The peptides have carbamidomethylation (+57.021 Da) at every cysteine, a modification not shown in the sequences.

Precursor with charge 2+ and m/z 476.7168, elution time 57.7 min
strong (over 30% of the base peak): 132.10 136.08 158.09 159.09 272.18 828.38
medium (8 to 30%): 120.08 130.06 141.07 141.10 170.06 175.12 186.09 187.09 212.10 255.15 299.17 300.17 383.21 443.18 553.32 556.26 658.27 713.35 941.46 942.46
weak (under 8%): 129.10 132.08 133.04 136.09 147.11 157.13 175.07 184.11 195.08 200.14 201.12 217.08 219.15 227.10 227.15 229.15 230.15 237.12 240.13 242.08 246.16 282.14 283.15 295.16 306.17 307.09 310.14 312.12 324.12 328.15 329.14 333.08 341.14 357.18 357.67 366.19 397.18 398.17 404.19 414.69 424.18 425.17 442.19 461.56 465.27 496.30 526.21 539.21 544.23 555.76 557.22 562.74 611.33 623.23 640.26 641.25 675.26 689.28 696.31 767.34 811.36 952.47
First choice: NPETDTYI - 99%
Formula: C41H61N9O17
Monoisotopic mass: 951.4185 Da
From protein: Coagulation factor XIII A chain (F13A1, P00488)
Species: Homo sapiens
Measured neutral mass: 951.419 Da
Termini: one end was not made by the enzyme
Fragment annotation: 132.10: y1, 295.16: y2, 212.10: b2, 341.14: b3, 442.19: b4, 557.22: b5, 658.27: b6, 195.08: b2-NH3, 324.12: b3-NH3, 424.18: b4-H2O, 425.17: b4-NH3, 539.21: b5-H2O, 640.26: b6-H2O, 641.25: b6-NH3, 184.11: a2, 310.14: int. PET-H2O, 328.15: int. PET, 443.18: int. PETD, 136.08: immonium Y

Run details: The analysed material came from Homo sapiens. Conditions of this sample: material: L-PRF conditioned medium; extract: conditioned medium, 3 kDa ultrafiltration. Digested with trypsin. MS instrument: LTQ Orbitrap Elite | fragmentation: HCD.